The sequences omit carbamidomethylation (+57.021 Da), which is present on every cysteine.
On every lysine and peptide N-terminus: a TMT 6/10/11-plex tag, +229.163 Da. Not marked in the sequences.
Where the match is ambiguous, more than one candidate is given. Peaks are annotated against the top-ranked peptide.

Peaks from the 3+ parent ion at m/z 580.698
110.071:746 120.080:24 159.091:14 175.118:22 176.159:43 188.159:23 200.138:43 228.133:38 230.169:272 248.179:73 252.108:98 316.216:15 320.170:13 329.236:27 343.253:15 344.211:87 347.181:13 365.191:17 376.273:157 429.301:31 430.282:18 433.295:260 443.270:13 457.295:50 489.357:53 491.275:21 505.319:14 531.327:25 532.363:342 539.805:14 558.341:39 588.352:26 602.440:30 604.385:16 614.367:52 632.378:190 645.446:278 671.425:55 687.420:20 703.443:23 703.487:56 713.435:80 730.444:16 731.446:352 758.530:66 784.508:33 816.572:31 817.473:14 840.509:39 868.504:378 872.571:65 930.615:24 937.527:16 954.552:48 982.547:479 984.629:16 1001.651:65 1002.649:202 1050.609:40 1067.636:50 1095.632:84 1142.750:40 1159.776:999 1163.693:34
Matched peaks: y1 376.273, y2 433.295, y3 532.363, y4 645.446, y5 758.530, y6 872.571, y7²⁺ 505.319, b1 329.236, b2 430.282, b3 531.327, b4 632.378, b5 731.446, b6 868.504, b7 982.547, b8 1095.632, b4-H2O 614.367, b5-H2O 713.435, b8-NH3²⁺ 539.805, a4 604.385, a6 840.509, a7 954.552, a8 1067.636, internal-NI-CO 200.138, internal-NI 228.133, internal-HN 252.108, internal-HNI 365.191, imm. H 110.071, intact tag 230.169
ID: VTTTVHNIIVGK (confident)
Monoisotopic mass: 1739.0711 Da
Cleavages seen: 11 of 11
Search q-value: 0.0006
From protein: Oxysterol-binding protein (NEMVEDRAFT_v1g163524, A7RWH9)
Location: 498-509
Protein's organism: Nematostella vectensis
Precursor neutral mass: 1739.072 Da
Order not shown by the fragments: none

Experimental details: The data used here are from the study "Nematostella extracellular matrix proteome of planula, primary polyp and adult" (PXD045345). Taxon: Nematostella vectensis. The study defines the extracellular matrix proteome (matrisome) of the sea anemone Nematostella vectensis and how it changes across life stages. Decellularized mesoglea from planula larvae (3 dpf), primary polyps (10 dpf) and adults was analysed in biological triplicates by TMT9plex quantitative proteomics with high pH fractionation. Sample details: material: decellularized mesoglea (extracellular matrix). For digestion, trypsin was used. Instrument | Q Exactive.